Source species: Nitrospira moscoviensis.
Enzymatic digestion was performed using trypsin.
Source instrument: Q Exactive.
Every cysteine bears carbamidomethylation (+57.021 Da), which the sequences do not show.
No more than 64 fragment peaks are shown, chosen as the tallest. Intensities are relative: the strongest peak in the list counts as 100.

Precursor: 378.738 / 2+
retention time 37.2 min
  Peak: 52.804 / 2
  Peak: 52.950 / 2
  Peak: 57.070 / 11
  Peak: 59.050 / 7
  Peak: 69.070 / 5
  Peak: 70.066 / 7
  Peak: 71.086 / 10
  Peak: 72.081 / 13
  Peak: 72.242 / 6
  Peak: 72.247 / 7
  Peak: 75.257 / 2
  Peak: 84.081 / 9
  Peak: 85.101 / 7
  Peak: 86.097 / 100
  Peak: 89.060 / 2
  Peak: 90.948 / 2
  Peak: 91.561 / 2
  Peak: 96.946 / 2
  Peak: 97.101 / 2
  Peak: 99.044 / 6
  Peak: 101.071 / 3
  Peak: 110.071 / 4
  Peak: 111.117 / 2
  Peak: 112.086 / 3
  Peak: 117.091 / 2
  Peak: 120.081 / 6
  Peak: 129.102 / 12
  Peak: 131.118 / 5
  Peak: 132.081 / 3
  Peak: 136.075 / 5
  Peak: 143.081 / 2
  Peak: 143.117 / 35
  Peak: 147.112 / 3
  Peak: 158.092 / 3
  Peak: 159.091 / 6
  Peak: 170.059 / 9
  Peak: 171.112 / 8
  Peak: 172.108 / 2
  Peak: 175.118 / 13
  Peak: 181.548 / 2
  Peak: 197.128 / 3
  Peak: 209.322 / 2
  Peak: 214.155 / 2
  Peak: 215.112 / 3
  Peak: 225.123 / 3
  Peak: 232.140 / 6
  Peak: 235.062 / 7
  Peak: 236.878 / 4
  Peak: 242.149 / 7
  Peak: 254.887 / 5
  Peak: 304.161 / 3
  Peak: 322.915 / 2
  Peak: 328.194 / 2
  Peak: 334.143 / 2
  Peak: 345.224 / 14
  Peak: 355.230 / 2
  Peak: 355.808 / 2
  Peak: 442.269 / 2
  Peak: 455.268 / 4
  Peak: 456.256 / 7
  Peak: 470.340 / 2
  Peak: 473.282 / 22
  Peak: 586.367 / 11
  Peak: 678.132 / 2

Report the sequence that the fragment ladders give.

At charge 2+, a precursor m/z of 378.738 gives a neutral mass of 755.461 Da.

y series, C-terminal residue first, counted from water plus a proton (19.018):
y1 175.118: +156.100 = R
y2 232.140: +57.022 = G
y3 345.224: +113.084 = L/I
y4 473.282: +128.058 = Q
y5 586.367: +113.085 = L/I
The last y ion falls 170.10 short of MH+, which corresponds to possibly A + V, or G + L/I

Result: [170.10 Da]LQLGR, incomplete where a mass is shown. Leu and Ile weigh the same, so both are written L.

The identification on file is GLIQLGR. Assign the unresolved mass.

170.10 Da is GL, whose residues add up to 170.106.
The whole peptide comes to 755.465 Da, against 755.461 measured.

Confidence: 95%
Annotated peaks:
86.097,imm L/I
101.071,imm Q
112.086,imm R-NH3
143.117,a2
158.092,y1-NH3
171.112,b2
175.118,y1
214.155,internal IQ-CO
215.112,y2-NH3
232.140,y2
242.149,internal IQ
328.194,y3-NH3
345.224,y3
355.230,internal LIQ
455.268,y4-H2O
456.256,y4-NH3
473.282,y4
586.367,y5